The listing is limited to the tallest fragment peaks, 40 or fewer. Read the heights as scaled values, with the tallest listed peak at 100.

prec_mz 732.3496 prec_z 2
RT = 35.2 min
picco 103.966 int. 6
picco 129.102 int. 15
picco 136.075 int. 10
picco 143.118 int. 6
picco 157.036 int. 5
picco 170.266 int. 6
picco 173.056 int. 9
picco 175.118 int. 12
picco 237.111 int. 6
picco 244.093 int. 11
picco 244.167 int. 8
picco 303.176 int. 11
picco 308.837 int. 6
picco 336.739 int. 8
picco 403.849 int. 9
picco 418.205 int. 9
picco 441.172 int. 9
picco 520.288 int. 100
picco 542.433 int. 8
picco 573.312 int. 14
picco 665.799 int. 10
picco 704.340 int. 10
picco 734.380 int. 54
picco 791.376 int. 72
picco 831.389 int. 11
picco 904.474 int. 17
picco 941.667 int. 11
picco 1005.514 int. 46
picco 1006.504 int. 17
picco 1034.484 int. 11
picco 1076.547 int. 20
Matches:
1. DGAGSATLSMAQAGAR (very strong)
Elemental formula: C57H98N20O23S
Calculated monoisotopic mass: 1462.6834 Da
Cleavages seen: 10 of 15
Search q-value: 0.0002
Protein match: Malate dehydrogenase (MDH1-1, Q5AMP4)
Location: 233-248
Precursor neutral mass: 1462.685 Da
Peak identities:
173.056: b2
175.118: y1
244.093: b3
303.176: y3
441.172: b6-H2O
573.312: y6
704.340: y7
791.376: y8
904.474: y9
1005.514: y10
1076.547: y11

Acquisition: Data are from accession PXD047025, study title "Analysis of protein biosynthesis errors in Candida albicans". The biological source of the sample is Candida albicans. Experimental condition: strain: T0; genotype: wild type; material: cells; medium: YPD; time: exponential phase (OD 1.0-1.5). Digested with trypsin. Which instrument? Q Exactive.